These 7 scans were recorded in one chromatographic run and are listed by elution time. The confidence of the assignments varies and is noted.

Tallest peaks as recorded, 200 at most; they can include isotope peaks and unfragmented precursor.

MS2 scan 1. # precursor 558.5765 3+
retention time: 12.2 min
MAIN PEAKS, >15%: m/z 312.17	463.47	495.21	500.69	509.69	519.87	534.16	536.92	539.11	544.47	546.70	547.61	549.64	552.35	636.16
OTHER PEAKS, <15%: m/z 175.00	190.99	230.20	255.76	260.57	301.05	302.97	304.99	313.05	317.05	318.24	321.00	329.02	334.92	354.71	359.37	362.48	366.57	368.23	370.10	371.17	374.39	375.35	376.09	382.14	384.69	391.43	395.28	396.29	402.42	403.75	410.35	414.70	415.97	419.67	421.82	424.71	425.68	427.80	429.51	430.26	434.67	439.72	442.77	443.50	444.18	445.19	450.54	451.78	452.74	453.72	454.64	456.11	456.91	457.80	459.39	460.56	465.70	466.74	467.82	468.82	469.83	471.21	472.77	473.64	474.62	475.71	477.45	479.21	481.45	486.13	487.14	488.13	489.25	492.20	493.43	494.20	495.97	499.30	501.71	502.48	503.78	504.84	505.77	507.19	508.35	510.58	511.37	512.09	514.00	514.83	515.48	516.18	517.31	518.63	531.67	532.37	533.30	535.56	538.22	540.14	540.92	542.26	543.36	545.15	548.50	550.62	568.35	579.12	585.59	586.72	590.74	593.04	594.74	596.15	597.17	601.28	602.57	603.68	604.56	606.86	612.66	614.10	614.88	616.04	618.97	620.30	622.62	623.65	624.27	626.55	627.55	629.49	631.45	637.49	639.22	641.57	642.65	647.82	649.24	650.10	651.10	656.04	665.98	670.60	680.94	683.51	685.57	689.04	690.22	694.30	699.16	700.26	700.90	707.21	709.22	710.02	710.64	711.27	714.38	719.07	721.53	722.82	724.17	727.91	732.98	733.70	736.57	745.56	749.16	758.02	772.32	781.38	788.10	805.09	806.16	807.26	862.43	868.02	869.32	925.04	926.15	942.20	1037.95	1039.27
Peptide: [+229.1629]-AS[+79.9663]PALGSGHHDGSGD
Confidence: 0.95
Mass error: +1.9 ppm | Explained intensity: 14% | Precursor neutral mass: 1672.708 Da
Peak identities:
| m/z | ion |
|---|---|
| 370.10 | b2-98 |
| 371.17 | b2-98+i |
| 463.47 | y10^2 |
| 495.21 | b9-98^2 or b13^3 |
| 519.87 | y11^2 |
| 544.47 | b9^2 |
| 603.68 | y13^2 or b10-18^2 |
| 636.16 | b4 |
| 724.17 | y7 |
| 781.38 | y8 |

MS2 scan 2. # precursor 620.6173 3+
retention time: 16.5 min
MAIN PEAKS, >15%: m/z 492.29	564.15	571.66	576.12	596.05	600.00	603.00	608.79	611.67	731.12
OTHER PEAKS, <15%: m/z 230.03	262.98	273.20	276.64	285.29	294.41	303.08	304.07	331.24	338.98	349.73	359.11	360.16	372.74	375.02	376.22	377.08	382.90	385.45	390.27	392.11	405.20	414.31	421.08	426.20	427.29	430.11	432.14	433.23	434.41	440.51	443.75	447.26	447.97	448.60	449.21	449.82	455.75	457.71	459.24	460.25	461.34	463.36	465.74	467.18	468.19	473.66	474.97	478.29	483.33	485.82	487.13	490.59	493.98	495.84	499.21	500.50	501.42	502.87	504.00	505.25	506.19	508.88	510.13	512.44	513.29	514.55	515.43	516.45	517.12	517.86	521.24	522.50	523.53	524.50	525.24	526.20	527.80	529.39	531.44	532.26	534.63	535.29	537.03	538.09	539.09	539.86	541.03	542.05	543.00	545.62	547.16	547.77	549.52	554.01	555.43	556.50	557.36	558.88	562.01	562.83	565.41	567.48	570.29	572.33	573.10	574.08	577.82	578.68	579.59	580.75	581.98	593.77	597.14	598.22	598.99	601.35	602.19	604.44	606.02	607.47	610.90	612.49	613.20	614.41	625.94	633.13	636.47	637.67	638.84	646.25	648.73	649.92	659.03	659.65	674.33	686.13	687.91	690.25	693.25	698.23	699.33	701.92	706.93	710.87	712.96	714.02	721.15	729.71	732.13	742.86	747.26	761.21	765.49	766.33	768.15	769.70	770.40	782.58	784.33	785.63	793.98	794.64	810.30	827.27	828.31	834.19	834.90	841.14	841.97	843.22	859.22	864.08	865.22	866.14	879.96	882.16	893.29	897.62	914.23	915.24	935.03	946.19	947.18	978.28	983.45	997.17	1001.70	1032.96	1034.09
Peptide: [+229.1629]-PVSGQESSQS[+79.9663]PYER
Confidence: 0.90
Mass error: -0.0 ppm | Explained intensity: 23% | Precursor neutral mass: 1858.830 Da
Peak identities:
| m/z | ion |
|---|---|
| 414.31 | b6^2 |
| 426.20 | b2 |
| 457.71 | b7^2 |
| 473.66 | y7^2 |
| 492.29 | b8-18^2 |
| 513.29 | b3 |
| 517.12 | y8^2 |
| 564.15 | y4 |
| 565.41 | b9^2 |
| 570.29 | b4 |
| 600.00 | b10-98^2 |
| 633.13 | y5-98 |
| 698.23 | b5 |
| 699.33 | b5+i |
| 731.12 | y5 |
| 732.13 | y5+i |
| 761.21 | y6-98 |
| 827.27 | b6 |
| 828.31 | b6+i |
| 859.22 | y6 |
| 914.23 | b7 |
| 915.24 | b7+i |
| 946.19 | y7 |
| 947.18 | y7+i |

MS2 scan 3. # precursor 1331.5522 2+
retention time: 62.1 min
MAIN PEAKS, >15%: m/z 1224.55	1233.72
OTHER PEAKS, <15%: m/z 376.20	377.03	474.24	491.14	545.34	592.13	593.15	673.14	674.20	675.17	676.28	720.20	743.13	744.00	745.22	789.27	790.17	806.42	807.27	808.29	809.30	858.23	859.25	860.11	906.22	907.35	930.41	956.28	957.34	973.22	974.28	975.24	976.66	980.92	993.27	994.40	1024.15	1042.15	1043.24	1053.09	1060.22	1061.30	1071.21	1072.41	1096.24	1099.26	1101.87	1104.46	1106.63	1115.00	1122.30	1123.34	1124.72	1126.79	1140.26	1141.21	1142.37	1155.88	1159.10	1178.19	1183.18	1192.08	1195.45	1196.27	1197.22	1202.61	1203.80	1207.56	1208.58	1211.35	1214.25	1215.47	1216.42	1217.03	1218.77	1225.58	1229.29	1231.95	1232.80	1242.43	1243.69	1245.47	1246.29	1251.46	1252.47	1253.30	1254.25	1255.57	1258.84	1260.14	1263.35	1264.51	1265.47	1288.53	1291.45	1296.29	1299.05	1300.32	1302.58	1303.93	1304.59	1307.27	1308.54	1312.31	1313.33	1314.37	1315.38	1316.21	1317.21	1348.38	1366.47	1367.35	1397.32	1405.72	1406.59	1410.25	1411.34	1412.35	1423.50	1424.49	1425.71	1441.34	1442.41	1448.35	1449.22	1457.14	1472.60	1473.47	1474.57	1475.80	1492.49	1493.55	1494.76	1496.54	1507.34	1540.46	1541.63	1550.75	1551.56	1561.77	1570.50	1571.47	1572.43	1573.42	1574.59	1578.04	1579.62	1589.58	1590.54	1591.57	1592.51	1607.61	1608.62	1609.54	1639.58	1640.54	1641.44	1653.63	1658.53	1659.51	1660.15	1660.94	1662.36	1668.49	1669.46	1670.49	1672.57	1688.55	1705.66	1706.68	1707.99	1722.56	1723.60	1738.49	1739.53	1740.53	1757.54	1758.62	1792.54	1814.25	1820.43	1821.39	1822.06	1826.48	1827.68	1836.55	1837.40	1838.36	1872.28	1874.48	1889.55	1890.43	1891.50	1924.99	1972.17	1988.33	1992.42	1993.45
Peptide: [+229.1629]-MLAES[+79.9663]DDS[+79.9663]GDEESVSQTDK[+229.1629] via the M+1 peak
Confidence: 0.98
Explained intensity: 11% | Precursor neutral mass: 2661.090 Da (M+1 peak)
Peak identities:
| m/z | ion |
|---|---|
| 674.20 | b4 |
| 807.27 | y5 |
| 808.29 | y5+i |
| 858.23 | b6-98 |
| 859.25 | b6-98+i |
| 973.22 | b7-98 |
| 974.28 | b7-98+i |
| 993.27 | y7 |
| 994.40 | y15^2 |
| 1140.26 | b8-98 |
| 1251.46 | y9 |
| 1252.47 | y9+i |
| 1423.50 | y11 |

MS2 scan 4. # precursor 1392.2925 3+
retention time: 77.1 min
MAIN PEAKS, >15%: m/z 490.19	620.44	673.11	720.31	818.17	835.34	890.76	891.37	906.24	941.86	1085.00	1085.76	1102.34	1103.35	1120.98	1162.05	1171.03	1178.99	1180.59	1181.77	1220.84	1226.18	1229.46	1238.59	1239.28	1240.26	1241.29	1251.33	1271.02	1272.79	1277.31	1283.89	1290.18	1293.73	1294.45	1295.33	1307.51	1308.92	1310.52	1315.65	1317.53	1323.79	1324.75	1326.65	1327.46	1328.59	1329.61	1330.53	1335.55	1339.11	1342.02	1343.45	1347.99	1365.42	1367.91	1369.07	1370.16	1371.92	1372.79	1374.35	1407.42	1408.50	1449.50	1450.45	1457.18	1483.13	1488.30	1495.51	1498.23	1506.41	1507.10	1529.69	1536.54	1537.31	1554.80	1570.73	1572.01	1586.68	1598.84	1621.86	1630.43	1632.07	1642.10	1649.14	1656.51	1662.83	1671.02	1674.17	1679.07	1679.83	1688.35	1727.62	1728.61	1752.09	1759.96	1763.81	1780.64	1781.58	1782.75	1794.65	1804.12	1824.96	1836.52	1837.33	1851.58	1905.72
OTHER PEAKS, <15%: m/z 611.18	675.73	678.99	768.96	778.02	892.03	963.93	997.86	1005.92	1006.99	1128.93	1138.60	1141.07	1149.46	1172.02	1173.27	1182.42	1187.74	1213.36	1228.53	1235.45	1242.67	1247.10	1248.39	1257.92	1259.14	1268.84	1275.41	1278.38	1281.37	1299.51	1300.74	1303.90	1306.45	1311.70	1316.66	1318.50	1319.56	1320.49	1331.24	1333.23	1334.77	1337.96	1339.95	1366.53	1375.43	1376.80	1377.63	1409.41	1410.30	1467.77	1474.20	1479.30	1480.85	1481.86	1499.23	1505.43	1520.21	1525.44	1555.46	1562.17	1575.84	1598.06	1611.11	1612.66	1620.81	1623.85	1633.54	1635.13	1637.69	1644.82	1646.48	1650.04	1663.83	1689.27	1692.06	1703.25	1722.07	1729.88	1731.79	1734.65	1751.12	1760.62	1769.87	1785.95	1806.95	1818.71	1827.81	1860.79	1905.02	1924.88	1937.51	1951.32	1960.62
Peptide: [+229.1629]-QIS[+79.9663]YNC[+57.0215]SDLDQSNVTEETPEGEEHPVADTENK[+229.1629] via the M+1 peak
Confidence: 0.50
Other possibilities: [+229.1629]-QISY[+79.9663]NC[+57.0215]SDLDQSNVTEETPEGEEHPVADTENK[+229.1629] via the M+1 peak 0.30; [+229.1629]-QISYNC[+57.0215]S[+79.9663]DLDQSNVTEETPEGEEHPVADTENK[+229.1629] via the M+1 peak 0.15
The site of the modification is ambiguous.
Precursor neutral mass: 4173.856 Da (M+1 peak)
Peak identities, assuming the first:
| m/z | ion |
|---|---|
| 490.19 | y2 |
| 720.31 | y4 |
| 835.34 | y5 |
| 1102.34 | y8 |
| 1103.35 | y8+i |
| 1120.98 | y18^2 |
| 1271.02 | y21^2 |
| 1290.18 | b21-98^2 |
| 1310.52 | b20^2 |
| 1335.55 | y22^2 |
| 1339.11 | b21^2 |
| 1449.50 | y24^2 |
| 1554.80 | y12 |
| 1630.43 | y27^2 |
| 1633.54 | b11 |
| 1679.07 | b28-98^2 |

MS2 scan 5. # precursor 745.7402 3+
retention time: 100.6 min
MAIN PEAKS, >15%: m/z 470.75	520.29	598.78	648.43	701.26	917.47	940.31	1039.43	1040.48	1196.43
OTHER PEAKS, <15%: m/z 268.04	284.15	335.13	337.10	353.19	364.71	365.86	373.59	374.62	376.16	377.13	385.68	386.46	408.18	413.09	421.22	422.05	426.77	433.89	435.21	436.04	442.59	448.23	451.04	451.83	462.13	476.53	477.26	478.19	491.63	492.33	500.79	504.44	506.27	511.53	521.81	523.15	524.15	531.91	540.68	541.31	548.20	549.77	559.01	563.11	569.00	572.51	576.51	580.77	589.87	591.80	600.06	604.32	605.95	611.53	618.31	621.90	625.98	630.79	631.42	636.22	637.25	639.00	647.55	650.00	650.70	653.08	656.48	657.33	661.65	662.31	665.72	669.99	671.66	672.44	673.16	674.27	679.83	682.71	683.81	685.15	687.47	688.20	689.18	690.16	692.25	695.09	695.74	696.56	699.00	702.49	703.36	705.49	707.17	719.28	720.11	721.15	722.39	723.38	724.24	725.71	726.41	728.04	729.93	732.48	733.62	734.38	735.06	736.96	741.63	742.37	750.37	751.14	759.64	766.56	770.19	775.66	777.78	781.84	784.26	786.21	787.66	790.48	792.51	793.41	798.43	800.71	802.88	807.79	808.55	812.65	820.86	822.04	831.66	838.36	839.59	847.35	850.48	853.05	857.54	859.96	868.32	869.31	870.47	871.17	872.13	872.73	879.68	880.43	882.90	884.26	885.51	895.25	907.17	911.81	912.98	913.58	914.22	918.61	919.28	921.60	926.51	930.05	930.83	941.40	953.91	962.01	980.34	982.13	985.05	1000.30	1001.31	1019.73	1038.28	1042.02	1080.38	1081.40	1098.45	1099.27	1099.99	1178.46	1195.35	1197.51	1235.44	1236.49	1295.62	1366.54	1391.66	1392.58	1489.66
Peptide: [+229.1629]-DTLNPVAVPVSS[+79.9663]PTATK[+229.1629]
Confidence: 0.95
Mass error: +1.0 ppm | Explained intensity: 60% | Precursor neutral mass: 2234.199 Da
Peak identities:
| m/z | ion |
|---|---|
| 376.16 | y1 |
| 377.13 | y1+i |
| 435.21 | b6^2 |
| 451.83 | y7-98^2 |
| 470.75 | b7^2 |
| 477.26 | y2 |
| 478.19 | y2+i |
| 500.79 | y7^2 |
| 520.29 | b8^2 |
| 548.20 | y3 |
| 549.77 | y9-98^2 |
| 589.87 | y9-18^2 |
| 598.78 | y9^2 |
| 618.31 | b10^2 |
| 648.43 | y10^2 |
| 673.16 | b4 |
| 674.27 | b4+i |
| 683.81 | y11^2 |
| 781.84 | y13^2 |
| 869.31 | b6 |
| 940.31 | b7 |
| 941.40 | b7+i |
| 1000.30 | y7 |
| 1001.31 | y7+i |
| 1039.43 | b8 |
| 1040.48 | b8+i |
| 1178.46 | y9-18 |
| 1196.43 | y9 |
| 1235.44 | b10 |
| 1236.49 | b10+i |

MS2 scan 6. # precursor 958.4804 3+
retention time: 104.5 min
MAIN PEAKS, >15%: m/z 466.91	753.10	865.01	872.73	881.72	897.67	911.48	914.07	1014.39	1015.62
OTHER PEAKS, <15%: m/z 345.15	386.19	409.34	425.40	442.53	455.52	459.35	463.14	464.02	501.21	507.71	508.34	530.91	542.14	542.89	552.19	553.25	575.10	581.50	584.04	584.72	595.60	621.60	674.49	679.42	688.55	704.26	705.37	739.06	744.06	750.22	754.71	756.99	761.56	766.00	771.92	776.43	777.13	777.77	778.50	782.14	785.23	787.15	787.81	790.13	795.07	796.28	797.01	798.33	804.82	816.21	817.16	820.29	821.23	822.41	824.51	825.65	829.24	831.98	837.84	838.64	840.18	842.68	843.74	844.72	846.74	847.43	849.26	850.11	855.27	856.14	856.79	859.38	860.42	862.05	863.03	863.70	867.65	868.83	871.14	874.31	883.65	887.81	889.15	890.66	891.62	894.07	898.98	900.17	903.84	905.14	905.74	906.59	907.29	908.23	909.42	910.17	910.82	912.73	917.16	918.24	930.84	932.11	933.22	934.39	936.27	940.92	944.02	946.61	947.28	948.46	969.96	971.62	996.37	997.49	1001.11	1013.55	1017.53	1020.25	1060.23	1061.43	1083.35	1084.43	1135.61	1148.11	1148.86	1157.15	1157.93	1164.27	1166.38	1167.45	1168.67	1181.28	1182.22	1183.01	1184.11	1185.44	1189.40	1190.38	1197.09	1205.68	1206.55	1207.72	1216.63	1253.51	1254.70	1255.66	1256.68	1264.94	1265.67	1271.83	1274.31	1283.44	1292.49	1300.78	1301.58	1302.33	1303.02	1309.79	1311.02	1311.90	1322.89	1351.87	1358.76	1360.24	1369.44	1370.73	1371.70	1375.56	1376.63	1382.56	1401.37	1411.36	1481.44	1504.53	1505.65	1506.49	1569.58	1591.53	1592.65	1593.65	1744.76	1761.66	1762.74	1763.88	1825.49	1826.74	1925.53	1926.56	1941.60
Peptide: [+229.1629]-DK[+229.1629]DDQEWESTS[+79.9663]PPK[+229.1629]PTVF
Confidence: 0.90
Other possibilities: [+229.1629]-DK[+229.1629]DDQEWEST[+79.9663]SPPK[+229.1629]PTVF 0.05
The site of the modification is ambiguous.
Mass error: +1.8 ppm | Explained intensity: 38% | Precursor neutral mass: 2872.419 Da
Peak identities, assuming the first:
| m/z | ion |
|---|---|
| 345.15 | b1 |
| 409.34 | b3^2 |
| 463.14 | y4 |
| 464.02 | y4+i |
| 466.91 | b4^2 |
| 507.71 | y7^2 |
| 595.60 | b6^2 |
| 688.55 | b7^2 |
| 753.10 | b8^2 |
| 796.28 | b9^2 |
| 804.82 | b14^3 |
| 881.72 | b11-98^2 |
| 897.67 | b17-18^3 |
| 903.84 | b17^3 |
| 1014.39 | y7 |
| 1157.15 | b14-98^2 |
| 1206.55 | b14^2 |
| 1254.70 | b15^2 |

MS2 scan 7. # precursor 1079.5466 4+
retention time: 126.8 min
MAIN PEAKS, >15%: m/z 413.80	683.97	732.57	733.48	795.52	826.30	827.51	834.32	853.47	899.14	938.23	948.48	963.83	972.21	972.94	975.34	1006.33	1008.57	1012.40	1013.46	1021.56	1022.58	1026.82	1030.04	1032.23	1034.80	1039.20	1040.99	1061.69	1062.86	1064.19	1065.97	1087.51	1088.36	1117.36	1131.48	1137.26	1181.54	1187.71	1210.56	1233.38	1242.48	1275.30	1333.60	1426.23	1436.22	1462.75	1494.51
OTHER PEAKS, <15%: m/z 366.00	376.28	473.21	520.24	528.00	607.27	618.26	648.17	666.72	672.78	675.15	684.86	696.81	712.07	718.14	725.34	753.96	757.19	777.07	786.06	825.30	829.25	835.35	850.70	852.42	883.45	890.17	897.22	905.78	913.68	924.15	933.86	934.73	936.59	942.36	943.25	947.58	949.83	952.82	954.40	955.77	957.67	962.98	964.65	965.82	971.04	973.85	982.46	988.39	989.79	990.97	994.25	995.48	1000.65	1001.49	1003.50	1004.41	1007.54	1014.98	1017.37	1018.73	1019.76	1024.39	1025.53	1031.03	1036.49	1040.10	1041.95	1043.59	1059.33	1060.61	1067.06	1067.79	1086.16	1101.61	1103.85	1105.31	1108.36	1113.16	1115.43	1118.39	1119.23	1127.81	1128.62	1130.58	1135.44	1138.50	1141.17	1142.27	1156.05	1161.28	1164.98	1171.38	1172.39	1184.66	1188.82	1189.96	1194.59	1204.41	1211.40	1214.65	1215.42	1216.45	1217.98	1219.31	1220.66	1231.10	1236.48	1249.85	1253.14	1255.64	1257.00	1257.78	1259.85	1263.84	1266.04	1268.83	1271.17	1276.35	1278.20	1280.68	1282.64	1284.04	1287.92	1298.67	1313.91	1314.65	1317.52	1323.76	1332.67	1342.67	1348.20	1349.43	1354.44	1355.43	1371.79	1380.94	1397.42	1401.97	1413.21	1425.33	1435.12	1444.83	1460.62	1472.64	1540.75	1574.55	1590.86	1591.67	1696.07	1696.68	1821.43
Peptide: [+229.1629]-VK[+229.1629]AS[+79.9663]PITNDGEDEFVPSDGLDK[+229.1629]DEYAFSSGK[+229.1629] via the M+1 peak
Confidence: 0.60
Other possibilities: [+229.1629]-VK[+229.1629]ASPIT[+79.9663]NDGEDEFVPSDGLDK[+229.1629]DEYAFSSGK[+229.1629] via the M+1 peak 0.30
The site of the modification is ambiguous.
Precursor neutral mass: 4314.157 Da (M+1 peak)
Peak identities, assuming the first:
| m/z | ion |
|---|---|
| 376.28 | y1 |
| 520.24 | y3 |
| 607.27 | y4 |
| 683.97 | b9-98^2 |
| 777.07 | b11-98^2 |
| 795.52 | y10^2 |
| 825.30 | y6 |
| 826.30 | b11^2 |
| 899.14 | b13-98^2 |
| 938.23 | y13^2 |
| 988.39 | y7 |
| 1021.56 | b5 |
| 1030.04 | y15-18^2 |
| 1039.20 | y15^2 |
| 1087.51 | y16^2 |
| 1137.26 | y17^2 |
| 1210.56 | y18^2 or y29^3 |
| 1214.65 | y9-18 |
| 1220.66 | b18^2 |
| 1275.30 | y19^2 |
| 1332.67 | y20^2 or b8-17 |
| 1397.42 | y21^2 |
| 1696.07 | y27^2 |

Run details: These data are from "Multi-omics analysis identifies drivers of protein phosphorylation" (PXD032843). Sampled organism(s): Mus musculus. Sample details: strain: Collaborative Cross strains (mixed in multiplex); material: liver; treatment: fasted 6 hours; extract: Fe-NTA phosphopeptide enrichment; multiplexed samples: male and female mice of 58 Collaborative Cross strains plus pooled reference. Proteins were digested with trypsin. Method used for fragmentation: CID. Fragment tolerance: 0.5 m/z.